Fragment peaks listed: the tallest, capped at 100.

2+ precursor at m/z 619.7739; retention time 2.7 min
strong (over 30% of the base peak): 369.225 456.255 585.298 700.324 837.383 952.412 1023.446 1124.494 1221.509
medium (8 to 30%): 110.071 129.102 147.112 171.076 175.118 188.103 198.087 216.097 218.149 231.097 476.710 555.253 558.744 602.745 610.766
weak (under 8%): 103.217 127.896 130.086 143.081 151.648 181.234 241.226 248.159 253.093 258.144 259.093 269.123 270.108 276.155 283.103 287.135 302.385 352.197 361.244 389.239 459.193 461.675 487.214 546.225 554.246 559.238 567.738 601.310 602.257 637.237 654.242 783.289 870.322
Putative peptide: NTADHDESPPR
Match confidence: 99%
Runners-up: none found
Mods: none | Mass error: +0.7 ppm | Cleavages seen: 9 of 10 | Neutral mass: 1237.533 Da
Peak labels: 110.071 (H immonium), 175.118 (y1), 188.103 (a2), 198.087 (b2-H2O), 216.097 (b2), 253.093 (int(DH)), 269.123 (b3-H2O), 270.108 (b3-NH3), 287.135 (b3), 352.197 (y3-NH3), 369.225 (y3), 456.255 (y4), 476.710 (y8^2), 585.298 (y5), 610.766 (precursor-H2O^2), 654.242 (b6), 700.324 (y6), 783.289 (b7), 837.383 (y7), 870.322 (b8), 952.412 (y8), 1023.446 (y9), 1124.494 (y10)

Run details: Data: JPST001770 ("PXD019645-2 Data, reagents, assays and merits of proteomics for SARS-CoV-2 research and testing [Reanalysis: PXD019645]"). Proteolysis: trypsin. Run on Orbitrap Fusion Lumos.